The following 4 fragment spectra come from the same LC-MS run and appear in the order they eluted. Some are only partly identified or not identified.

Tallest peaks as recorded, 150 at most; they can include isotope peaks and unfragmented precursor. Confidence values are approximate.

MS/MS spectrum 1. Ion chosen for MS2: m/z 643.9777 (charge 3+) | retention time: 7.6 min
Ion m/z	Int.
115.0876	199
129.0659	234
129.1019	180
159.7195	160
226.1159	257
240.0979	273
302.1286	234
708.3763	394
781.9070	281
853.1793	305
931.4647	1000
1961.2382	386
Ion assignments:
129.1019,y1-18
240.0979,b2-17
931.4647,y8
Putative IDs:
1. QQSSSQQPQPSPTQHHK [low, 60%]

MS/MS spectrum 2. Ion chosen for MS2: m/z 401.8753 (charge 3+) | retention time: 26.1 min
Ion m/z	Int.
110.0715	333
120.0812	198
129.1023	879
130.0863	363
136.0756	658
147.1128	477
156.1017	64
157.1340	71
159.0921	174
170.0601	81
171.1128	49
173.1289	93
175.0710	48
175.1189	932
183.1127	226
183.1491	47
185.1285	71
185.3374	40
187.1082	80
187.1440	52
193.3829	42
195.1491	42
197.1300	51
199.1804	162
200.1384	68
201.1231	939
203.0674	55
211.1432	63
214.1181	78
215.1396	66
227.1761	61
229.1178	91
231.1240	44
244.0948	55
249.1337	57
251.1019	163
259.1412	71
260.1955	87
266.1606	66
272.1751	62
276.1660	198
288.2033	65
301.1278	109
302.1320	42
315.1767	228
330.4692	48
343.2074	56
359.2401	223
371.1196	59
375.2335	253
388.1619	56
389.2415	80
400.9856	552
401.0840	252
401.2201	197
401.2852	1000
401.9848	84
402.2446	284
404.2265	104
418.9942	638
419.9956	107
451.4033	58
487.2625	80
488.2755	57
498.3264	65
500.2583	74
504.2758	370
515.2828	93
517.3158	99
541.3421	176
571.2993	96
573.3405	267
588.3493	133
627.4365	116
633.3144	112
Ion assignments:
110.0715,immonium H
136.0756,immonium Y
175.1189,y1
249.1337,b2-17
259.1412,y2-17
266.1606,b2
276.1660,y2
375.2335,y3
500.2583,b4
504.2758,y4
571.2993,b5
633.3144,y5
Putative IDs:
1. KHYAAEEVTR [high, 99%]
Molecular formula: C52H82N16O17
Explained intensity: 24%
Bond coverage: 7 of 9
Protein's organism: Apis mellifera

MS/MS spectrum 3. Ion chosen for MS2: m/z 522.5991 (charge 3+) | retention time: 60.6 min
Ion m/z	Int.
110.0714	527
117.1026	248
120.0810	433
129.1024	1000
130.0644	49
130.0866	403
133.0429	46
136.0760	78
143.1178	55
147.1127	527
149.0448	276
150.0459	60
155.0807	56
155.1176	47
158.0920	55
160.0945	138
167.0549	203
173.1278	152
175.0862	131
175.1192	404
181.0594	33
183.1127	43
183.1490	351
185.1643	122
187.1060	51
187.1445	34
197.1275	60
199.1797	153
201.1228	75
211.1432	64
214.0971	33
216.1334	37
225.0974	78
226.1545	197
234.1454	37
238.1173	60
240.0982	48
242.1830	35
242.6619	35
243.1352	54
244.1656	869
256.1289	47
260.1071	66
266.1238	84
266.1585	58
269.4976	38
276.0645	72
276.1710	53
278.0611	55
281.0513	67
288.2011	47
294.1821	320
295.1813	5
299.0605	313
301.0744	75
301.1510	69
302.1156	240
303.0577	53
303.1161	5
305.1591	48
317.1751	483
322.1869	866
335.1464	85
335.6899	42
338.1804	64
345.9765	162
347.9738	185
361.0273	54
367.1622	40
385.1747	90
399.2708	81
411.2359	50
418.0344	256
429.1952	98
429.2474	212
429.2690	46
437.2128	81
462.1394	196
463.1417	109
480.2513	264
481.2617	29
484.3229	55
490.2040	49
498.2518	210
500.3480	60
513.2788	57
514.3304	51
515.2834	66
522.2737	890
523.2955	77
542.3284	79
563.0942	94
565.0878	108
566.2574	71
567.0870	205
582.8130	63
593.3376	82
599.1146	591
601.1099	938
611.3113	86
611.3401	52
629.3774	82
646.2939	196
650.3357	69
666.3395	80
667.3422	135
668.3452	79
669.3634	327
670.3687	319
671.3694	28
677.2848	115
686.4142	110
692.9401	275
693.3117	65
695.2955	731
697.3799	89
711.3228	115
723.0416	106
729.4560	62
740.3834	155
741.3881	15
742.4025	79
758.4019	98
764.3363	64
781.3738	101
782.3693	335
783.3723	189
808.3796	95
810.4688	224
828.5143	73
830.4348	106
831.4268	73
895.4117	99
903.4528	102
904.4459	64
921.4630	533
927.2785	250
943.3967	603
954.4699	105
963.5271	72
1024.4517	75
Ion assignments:
120.0810,b3-18^2+
158.0920,y1-17
175.1192,y1
183.1127,b2-17
305.1591,y2-17
322.1869,y2
411.2359,b5-18
429.2474,b5
437.2128,y3
514.3304,a6
542.3284,b6
566.2574,y4
677.2848,y5-18
695.2955,y5
740.3834,b8-18
741.3881,b8-18 isotope
758.4019,b8
808.3796,y6
895.4117,y7
1024.4517,y8
Putative IDs:
1. KAGTAIESIEEDFR [high, 99%]
Molecular formula: C67H108N18O25
Explained intensity: 16%
Bond coverage: 9 of 13
Protein's organism: Apis mellifera

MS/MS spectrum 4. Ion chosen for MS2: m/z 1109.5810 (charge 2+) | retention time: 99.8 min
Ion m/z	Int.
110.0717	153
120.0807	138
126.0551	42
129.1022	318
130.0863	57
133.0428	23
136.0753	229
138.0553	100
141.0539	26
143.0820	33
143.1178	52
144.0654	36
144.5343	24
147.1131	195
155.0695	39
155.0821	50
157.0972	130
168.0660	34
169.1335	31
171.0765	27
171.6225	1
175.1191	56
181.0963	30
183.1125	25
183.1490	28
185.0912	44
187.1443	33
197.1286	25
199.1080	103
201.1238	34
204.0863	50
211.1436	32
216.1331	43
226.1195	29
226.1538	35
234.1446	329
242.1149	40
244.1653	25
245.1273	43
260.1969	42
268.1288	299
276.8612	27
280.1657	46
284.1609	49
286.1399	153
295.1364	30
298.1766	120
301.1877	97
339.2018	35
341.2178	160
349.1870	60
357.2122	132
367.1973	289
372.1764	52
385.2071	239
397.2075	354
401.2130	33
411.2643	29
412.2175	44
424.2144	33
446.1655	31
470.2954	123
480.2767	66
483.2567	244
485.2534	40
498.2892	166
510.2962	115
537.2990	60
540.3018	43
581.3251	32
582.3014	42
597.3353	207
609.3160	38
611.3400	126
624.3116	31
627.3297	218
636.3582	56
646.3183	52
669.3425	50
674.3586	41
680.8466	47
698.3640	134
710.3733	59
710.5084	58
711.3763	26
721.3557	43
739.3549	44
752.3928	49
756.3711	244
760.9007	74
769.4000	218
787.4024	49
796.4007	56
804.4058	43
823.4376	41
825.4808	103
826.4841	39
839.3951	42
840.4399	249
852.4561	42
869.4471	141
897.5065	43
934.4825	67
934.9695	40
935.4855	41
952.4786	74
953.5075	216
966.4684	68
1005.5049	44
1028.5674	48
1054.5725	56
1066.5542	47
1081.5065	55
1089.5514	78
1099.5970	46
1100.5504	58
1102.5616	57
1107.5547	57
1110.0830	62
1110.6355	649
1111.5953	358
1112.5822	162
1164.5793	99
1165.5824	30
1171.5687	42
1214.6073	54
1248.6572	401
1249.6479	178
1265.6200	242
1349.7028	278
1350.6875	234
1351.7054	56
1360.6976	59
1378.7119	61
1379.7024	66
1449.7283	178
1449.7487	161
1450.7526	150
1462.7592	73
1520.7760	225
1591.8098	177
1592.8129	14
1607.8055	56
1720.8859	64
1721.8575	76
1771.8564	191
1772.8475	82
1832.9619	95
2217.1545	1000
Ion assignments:
110.0717,immonium H
129.1022,y1-18
130.0863,y1-17
136.0753,immonium Y
143.0820,AA internal
147.1131,y1
157.0972,a2
181.0963,PT-18 internal
183.1125,TV-18 internal
185.0912,b2
199.1080,PT internal
201.1238,TV internal
216.1331,y2-18
234.1446,y2
268.1288,b3-18
280.1657,PTV-18 internal
286.1399,b3
298.1766,PTV internal
357.2122,a4
367.1973,b4-18
372.1764,LEE internal
385.2071,b4
397.2075,y3
470.2954,a5
480.2767,b5-18
498.2892,b5
510.2962,y4
540.3018,PTVLE internal
609.3160,b6-18
611.3400,y5
624.3116,b12-18^2+
627.3297,b6
669.3425,PTVLEE internal
680.8466,b13-18^2+
698.3640,y6
752.3928,y7-17
756.3711,b7
760.9007,b15^2+
769.4000,y7
787.4024,y15-18^2+
796.4007,y15^2+
804.4058,b16^2+
840.4399,y8
869.4471,b8
952.4786,b9-18
953.5075,y9
1054.5725,y10
1089.5514,b10-18
1100.5504,p-18^2+
1107.5547,b10
1111.5953,y11
1164.5793,b11
1165.5824,b11 isotope
1248.6572,y12
1265.6200,b12
1349.7028,y13
1360.6976,b13-18
1378.7119,b13
1449.7487,b14
1450.7526,b14 isotope
1462.7592,y14
1520.7760,b15
1591.8098,y15
1592.8129,y15 isotope
1607.8055,b16
1720.8859,y16
Putative IDs:
1. SPTVLEELTHGTLAASTLYSK [high, 99%]
Molecular formula: C98H160N24O34
Explained intensity: 57%
Bond coverage: 19 of 20
Protein's organism: Apis mellifera

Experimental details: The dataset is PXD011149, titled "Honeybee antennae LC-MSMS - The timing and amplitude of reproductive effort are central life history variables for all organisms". The sample was obtained from Apis mellifera. For digestion, trypsin was used. Which instrument? Q Exactive.